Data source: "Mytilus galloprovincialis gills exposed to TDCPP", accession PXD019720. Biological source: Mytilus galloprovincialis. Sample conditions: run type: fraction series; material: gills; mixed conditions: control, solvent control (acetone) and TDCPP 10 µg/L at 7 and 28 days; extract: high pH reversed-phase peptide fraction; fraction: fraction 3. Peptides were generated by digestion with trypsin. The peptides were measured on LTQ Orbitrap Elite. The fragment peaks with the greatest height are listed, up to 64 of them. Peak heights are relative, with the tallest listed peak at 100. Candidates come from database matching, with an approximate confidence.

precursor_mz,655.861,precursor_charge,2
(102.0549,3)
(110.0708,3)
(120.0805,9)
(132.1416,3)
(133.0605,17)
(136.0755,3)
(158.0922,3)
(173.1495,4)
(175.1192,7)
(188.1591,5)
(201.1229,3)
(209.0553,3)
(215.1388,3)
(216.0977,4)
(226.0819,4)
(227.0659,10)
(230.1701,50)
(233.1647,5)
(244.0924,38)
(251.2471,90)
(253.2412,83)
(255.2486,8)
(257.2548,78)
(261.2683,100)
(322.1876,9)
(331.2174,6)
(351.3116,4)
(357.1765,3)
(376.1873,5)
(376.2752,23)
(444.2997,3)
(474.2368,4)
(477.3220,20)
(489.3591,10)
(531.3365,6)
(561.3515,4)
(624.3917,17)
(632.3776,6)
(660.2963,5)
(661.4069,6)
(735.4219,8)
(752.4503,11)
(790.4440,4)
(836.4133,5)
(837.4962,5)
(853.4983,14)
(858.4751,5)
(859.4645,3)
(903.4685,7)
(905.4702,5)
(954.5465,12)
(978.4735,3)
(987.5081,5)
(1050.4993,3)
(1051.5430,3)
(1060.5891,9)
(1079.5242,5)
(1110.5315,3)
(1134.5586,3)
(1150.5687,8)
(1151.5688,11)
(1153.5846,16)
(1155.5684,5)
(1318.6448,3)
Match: DQITTQFTK(tmt)
Chance of being right: 99%
PTMs: a TMT 6/10/11-plex tag on K9
Chemical formula: C55[13C]4H96N13[15N]O19
Explained intensity: 27%
Backbone bonds with an ion: 7 of 8
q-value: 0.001
Annotated peaks: immonium F 120.0805 | a2 216.0977 | b2-18 226.0819 | b2-17 227.0659 | whole tag 230.1701 | b2 244.0924 | b3 357.1765 | y1 376.2752 | y2 477.3220 | y3 624.3917 | y4-17 735.4219 | y4 752.4503 | y5 853.4983 | y6 954.5465